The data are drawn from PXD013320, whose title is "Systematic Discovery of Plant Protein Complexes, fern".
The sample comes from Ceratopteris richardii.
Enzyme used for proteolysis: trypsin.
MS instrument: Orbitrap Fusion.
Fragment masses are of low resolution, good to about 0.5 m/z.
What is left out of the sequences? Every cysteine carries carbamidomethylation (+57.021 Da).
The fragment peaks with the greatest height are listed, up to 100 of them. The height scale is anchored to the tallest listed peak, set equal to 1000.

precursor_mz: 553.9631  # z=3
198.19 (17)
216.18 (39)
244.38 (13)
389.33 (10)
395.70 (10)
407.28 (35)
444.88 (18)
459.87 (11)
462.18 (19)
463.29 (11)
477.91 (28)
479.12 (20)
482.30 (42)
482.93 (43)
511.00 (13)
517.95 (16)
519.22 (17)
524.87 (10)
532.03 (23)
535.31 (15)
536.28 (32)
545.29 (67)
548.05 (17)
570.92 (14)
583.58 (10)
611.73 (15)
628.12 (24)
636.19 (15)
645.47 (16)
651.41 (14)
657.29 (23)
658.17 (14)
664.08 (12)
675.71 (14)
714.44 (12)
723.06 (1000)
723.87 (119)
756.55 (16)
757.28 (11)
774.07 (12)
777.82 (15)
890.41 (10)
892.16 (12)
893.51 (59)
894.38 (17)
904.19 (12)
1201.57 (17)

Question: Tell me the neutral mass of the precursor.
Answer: The neutral mass is 1658.867 Da, from (m/z − 1.00728) × 3.

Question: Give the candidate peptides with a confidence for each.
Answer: SKPEVESFVHIYPK
Est. probability: 99%

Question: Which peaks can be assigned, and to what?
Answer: 723.06 -> y12 2+, 482.30 -> y12 3+, 216.18 -> b2, 407.28 -> y3, 657.29 -> y5

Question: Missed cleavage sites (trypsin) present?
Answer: None were missed.

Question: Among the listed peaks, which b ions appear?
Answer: b2.

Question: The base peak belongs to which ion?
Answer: mz=723.06; ion=y12 2+; description=the last 12 residues (PEVESFVHIYPK), charge 2+

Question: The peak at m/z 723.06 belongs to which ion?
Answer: Ion y12 2+ is the peak at m/z 723.06: the last 12 residues (PEVESFVHIYPK), charge 2+.